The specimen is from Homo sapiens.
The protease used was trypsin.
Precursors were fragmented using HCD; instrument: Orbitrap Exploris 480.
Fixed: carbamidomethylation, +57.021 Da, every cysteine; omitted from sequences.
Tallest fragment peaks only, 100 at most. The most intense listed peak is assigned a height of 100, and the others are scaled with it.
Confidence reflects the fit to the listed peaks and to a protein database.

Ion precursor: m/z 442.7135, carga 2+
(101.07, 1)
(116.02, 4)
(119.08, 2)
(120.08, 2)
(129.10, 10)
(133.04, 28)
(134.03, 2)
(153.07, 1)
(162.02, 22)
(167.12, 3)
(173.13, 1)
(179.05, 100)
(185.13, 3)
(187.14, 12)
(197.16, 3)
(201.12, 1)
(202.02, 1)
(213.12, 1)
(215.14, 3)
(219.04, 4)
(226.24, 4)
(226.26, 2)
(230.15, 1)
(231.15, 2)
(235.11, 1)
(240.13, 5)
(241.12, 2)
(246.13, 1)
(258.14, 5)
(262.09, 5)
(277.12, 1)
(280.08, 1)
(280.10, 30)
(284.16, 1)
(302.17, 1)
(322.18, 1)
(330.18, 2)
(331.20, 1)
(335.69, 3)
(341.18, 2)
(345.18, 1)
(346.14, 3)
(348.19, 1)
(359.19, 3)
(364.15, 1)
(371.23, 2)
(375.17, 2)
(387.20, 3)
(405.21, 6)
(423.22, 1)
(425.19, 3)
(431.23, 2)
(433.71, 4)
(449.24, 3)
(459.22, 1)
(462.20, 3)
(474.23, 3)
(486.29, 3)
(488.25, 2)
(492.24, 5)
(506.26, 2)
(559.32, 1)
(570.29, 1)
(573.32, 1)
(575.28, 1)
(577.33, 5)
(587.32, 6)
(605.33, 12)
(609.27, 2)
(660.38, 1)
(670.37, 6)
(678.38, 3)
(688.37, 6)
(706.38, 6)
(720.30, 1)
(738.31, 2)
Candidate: KEFSLTC, 99%
Mods: only the fixed ones
Formula: C38H61N9O13S
Precursor error: +1.7 ppm
Intensity explained: 72%
Cleavages seen: 5 of 6
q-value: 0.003
Measured neutral mass: 883.412 Da
Residues the ladder does not order: K1-E2
Annotated peaks: 120.08 -> imm(F); 133.04 -> imm(C(cam)); 173.13 -> internal SL-CO; 179.05 -> y1; 187.14 -> internal LT-CO; 201.12 -> internal SL; 215.14 -> internal LT; 230.15 -> a2; 235.11 -> internal FS; 240.13 -> b2-H2O; 241.12 -> b2-NH3; 258.14 -> b2; 262.09 -> y2-H2O; 277.12 -> internal EF; 280.10 -> y2; 284.16 -> internal SLT-H2O; 302.17 -> internal SLT; 330.18 -> internal FSL-H2O; 345.18 -> b6-NH3²⁺; 346.14 -> internal EFS-H2O; 348.19 -> internal FSL; 364.15 -> internal EFS; 375.17 -> y3-H2O; 387.20 -> b3-H2O; 405.21 -> b3; 433.71 -> prec-H2O²⁺; 449.24 -> internal FSLT; 462.20 -> y4-H2O; 474.23 -> b4-H2O; 492.24 -> b4; 577.33 -> a5; 587.32 -> b5-H2O; 605.33 -> b5; 609.27 -> y5-H2O; 678.38 -> a6; 688.37 -> b6-H2O; 706.38 -> b6; 738.31 -> y6-H2O